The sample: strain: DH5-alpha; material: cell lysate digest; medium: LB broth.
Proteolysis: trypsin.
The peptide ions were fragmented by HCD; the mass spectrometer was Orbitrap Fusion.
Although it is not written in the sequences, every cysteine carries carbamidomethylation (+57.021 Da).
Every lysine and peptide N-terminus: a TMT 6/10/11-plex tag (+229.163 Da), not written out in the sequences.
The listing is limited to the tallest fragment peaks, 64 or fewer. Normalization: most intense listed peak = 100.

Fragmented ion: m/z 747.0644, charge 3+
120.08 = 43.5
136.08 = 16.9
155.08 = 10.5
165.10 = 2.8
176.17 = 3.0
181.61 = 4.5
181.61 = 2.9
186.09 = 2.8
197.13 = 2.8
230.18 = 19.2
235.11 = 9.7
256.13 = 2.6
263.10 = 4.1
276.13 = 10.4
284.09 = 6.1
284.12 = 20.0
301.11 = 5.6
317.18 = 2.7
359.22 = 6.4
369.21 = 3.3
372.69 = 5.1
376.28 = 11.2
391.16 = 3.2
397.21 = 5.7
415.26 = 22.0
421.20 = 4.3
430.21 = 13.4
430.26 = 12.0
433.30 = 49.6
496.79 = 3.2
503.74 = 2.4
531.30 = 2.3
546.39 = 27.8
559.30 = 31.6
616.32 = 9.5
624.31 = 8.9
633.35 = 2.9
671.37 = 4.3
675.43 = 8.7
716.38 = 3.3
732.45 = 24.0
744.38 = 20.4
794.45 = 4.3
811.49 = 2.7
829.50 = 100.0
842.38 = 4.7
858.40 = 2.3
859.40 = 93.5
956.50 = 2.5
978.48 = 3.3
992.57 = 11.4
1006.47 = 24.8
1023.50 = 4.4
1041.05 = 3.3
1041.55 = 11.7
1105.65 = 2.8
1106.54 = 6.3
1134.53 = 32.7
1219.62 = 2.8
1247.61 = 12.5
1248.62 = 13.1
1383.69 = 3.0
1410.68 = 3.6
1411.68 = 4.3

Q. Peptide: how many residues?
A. Peptide length = 16 residues.

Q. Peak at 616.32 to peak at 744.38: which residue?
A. Spacing 128.06 -> glutamine (Q), residue mass 128.06.

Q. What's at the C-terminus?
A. Lysine (K)

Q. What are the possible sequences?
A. EAEGQDFQLYPGELGK (99%)

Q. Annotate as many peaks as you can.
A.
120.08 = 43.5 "imm(F)"
136.08 = 16.9 "imm(Y)"
155.08 = 10.5 "PG internal"
165.10 = 2.8 "?"
176.17 = 3.0 "?"
181.61 = 4.5 "?"
181.61 = 2.9 "?"
186.09 = 2.8 "GQ internal"
197.13 = 2.8 "?"
230.18 = 19.2 "?"
235.11 = 9.7 "DF-CO internal"
256.13 = 2.6 "?"
263.10 = 4.1 "DF internal"
276.13 = 10.4 "FQ internal"
284.09 = 6.1 "?"
284.12 = 20.0 "PGE internal"
301.11 = 5.6 "GQD internal"
317.18 = 2.7 "?"
359.22 = 6.4 "b1"
369.21 = 3.3 "?"
372.69 = 5.1 "?"
376.28 = 11.2 "y1"
391.16 = 3.2 "QDF internal"
397.21 = 5.7 "PGEL internal"
415.26 = 22.0 "y6(2+)"
421.20 = 4.3 "?"
430.21 = 13.4 "?"
430.26 = 12.0 "b2"
433.30 = 49.6 "y2"
496.79 = 3.2 "y7(2+)"
503.74 = 2.4 "?"
531.30 = 2.3 "a3"
546.39 = 27.8 "y3"
559.30 = 31.6 "b3"
616.32 = 9.5 "b4"
624.31 = 8.9 "?"
633.35 = 2.9 "?"
671.37 = 4.3 "?"
675.43 = 8.7 "y4"
716.38 = 3.3 "a5"
732.45 = 24.0 "y5"
744.38 = 20.4 "b5"
794.45 = 4.3 "?"
811.49 = 2.7 "y6-H2O"
829.50 = 100.0 "y6"
842.38 = 4.7 "b6-NH3"
858.40 = 2.3 "?"
859.40 = 93.5 "b6"
956.50 = 2.5 "?"
978.48 = 3.3 "a7"
992.57 = 11.4 "y7"
1006.47 = 24.8 "b7"
1023.50 = 4.4 "?"
1041.05 = 3.3 "?"
1041.55 = 11.7 "?"
1105.65 = 2.8 "y8"
1106.54 = 6.3 "a8"
1134.53 = 32.7 "b8"
1219.62 = 2.8 "a9"
1247.61 = 12.5 "b9"
1248.62 = 13.1 "b9 13C"
1383.69 = 3.0 "?"
1410.68 = 3.6 "b10"
1411.68 = 4.3 "b10 13C"

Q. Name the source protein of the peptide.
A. Probable Fe(2+)-trafficking protein (yggX, P0A8P4), residues 13 to 28.

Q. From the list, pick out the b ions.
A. b1, b2, b3, b4, b5, b6, b7, b8, b9 and b10.

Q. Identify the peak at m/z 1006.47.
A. The signal at m/z 1006.47 corresponds to b7, namely the first 7 residues (EAEGQDF), charge 1+.

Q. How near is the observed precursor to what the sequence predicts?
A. Since the calculated m/z is 747.0597, the error works out to +6.2 ppm.